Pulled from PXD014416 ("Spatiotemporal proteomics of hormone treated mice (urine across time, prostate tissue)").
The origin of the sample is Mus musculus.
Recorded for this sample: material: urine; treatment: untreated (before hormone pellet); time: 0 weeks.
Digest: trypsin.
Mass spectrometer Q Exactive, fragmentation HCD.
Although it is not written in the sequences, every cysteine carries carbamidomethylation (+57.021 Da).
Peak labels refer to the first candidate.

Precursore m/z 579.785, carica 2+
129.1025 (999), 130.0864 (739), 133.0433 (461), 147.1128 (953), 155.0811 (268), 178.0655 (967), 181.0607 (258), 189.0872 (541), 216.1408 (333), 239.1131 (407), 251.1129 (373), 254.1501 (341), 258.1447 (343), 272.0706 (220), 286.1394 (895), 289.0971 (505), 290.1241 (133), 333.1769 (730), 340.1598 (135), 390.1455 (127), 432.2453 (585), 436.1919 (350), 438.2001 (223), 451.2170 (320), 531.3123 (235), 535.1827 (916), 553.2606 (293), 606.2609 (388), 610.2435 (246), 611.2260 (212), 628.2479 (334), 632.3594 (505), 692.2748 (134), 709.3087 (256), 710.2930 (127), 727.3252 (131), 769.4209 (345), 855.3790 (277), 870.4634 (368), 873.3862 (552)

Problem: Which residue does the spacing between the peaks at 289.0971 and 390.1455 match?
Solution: The spacing of 101.0484 matches threonine (T), whose residue mass is 101.0477.

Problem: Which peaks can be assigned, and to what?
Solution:
147.1128  y1
333.1769  y3
432.2453  y4
531.3123  y5
632.3594  y6
769.4209  y7
870.4634  y8
289.0971  b2
390.1455  b3
628.2479  b5
727.3252  b6
129.1025  y1-H2O
130.0864  y1-NH3
258.1447  y2-H2O
272.0706  b2-NH3
610.2435  b5-H2O
611.2260  b5-NH3
709.3087  b6-H2O
710.2930  b6-NH3
133.0433  a1
239.1131  internal TH
286.1394  internal VGE
340.1598  internal THT

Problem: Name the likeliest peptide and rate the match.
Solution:
- CQTHTVVGEK (prob. 90%)